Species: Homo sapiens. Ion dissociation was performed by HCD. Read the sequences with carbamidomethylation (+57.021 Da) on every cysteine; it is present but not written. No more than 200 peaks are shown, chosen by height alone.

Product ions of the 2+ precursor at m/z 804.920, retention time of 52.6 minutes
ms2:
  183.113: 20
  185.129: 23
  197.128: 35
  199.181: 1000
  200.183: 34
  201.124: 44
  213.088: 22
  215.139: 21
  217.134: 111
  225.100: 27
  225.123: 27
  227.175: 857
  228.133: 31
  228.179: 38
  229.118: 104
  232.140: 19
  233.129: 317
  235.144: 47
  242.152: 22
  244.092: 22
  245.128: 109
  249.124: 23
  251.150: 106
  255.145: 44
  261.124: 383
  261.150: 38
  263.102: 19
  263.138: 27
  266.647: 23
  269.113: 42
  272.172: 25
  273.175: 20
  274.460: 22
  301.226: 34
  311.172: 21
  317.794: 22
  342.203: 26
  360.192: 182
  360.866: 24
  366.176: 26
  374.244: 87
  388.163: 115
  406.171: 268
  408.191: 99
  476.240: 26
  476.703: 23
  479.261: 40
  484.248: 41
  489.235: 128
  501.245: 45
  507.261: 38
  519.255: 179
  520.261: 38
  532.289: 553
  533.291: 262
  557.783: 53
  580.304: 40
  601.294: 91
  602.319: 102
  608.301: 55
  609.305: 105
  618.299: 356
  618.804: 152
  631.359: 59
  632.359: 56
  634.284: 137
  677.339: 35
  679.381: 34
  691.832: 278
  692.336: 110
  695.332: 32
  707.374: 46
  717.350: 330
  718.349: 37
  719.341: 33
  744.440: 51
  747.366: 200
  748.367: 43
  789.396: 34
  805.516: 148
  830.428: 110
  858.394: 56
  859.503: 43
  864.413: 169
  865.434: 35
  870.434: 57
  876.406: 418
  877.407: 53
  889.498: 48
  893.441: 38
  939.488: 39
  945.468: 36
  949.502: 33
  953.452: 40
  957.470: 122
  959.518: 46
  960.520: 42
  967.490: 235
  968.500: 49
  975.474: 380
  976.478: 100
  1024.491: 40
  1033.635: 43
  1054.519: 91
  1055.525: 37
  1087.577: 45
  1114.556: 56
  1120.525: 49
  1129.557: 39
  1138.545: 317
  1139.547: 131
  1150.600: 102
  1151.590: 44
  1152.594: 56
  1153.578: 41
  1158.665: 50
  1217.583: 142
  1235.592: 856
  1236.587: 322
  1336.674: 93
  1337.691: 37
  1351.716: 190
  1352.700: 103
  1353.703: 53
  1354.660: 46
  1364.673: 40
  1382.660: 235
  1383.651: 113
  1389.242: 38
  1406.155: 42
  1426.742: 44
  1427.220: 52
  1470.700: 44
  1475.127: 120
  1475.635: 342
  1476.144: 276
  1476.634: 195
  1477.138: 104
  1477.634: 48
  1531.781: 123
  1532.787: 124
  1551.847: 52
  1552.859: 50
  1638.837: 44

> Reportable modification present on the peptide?
The answer is no.

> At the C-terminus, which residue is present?
Tyrosine, Y.

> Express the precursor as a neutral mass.
Mass (neutral) 1607.825 Da, computed as (m/z − 1.00728) × 2.

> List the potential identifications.
LIFPYVELDLHSY [firm]

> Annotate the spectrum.
mz,ion
199.181,a2
227.175,b2
1235.592,y10
876.406,y7
261.124,internal PY
975.474,y8
618.299,y10²⁺
1236.587,y10 13C
233.129,internal PY-CO
1138.545,y9
691.832,y11²⁺
406.171,y3
1382.660,y11
747.366,y6
360.192,internal PYV
519.255,y4
618.804,y10²⁺ 13C
1217.583,y10-H2O
634.284,y5
1139.547,y9 13C
489.235,internal PYVE
957.470,y8-H2O
388.163,y3-H2O
1383.651,y11 13C
217.134,internal FP-CO
692.336,y11²⁺ 13C
245.128,internal FP
251.150,internal LH
229.118,internal VE
602.319,internal PYVEL
976.478,y8 13C
408.191,internal FPY
374.244,b3
858.394,y7-H2O
877.407,y7 13C
1120.525,y9-H2O
235.144,internal YV-CO
501.245,y4-H2O
201.124,internal VE-CO
748.367,y6 13C
269.113,y2
479.261,internal LDLH
520.261,y4 13C
507.261,internal FPYV
228.179,b2 13C
200.183,a2 13C
225.100,internal HS
263.138,internal YV
366.176,internal DLH
342.203,internal VEL

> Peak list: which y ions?
y2, y3, y4, y5, y6, y7, y8, y9, y10 and y11.

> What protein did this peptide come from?
Isocitrate dehydrogenase [NADP] cytoplasmic (IDH1, O75874), residues 30 to 42.

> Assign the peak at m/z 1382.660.
m/z 1382.660 corresponds to y11, i.e. the last 11 residues (FPYVELDLHSY), charge 1+.

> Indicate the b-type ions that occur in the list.
b2 and b3.